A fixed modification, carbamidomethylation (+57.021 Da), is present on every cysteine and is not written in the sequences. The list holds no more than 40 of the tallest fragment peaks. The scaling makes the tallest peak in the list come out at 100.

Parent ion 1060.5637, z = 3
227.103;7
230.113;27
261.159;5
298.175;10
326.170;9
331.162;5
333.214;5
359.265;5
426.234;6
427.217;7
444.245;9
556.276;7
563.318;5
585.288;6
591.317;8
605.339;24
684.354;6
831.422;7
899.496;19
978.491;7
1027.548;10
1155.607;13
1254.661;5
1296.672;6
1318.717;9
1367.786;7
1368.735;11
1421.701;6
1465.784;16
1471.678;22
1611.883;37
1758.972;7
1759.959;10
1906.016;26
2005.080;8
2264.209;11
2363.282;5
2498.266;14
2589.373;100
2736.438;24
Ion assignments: 359.265: y3, 1611.883: y14, 1758.972: y15, 1906.016: y16, 2005.080: y17, 2264.209: y20, 2363.282: y21, 2589.373: y23, 2736.438: y24, 1368.735: y24²⁺, 444.245: b4, 591.317: b5, 1367.786: y12-H2O, 298.175: b3-H2O, 426.234: b4-H2O, 427.217: b4-NH3, 563.318: a5, 227.103: PE internal, 230.113: TQ internal, 326.170: PEV internal, 331.162: TTQ internal, 585.288: PEVTSA internal
Candidates:
- LTTQFPEVTSAVFFPEKELEDELGLLVK (very likely, 90%)
Mods: none; Bonds covered: 9 of 27; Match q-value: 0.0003; Organism: Nitrososphaera viennensis; Residues whose order the peaks leave open: L1-Q4, P6-E7, T9-A11, P15-L25, L26-K28

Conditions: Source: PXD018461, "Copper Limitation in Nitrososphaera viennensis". Organism(s): Nitrososphaera viennensis EN76. Sample conditions: strain: EN76; material: cells; treatment: copper limitation (TETA chelator); time: 13 days; extract: TRIzol protein extract. The sample was digested using trypsin. Mass spectrometer: Q Exactive Plus. Fragment m/z values are singly charged equivalents where a charge could be assigned, and as recorded otherwise.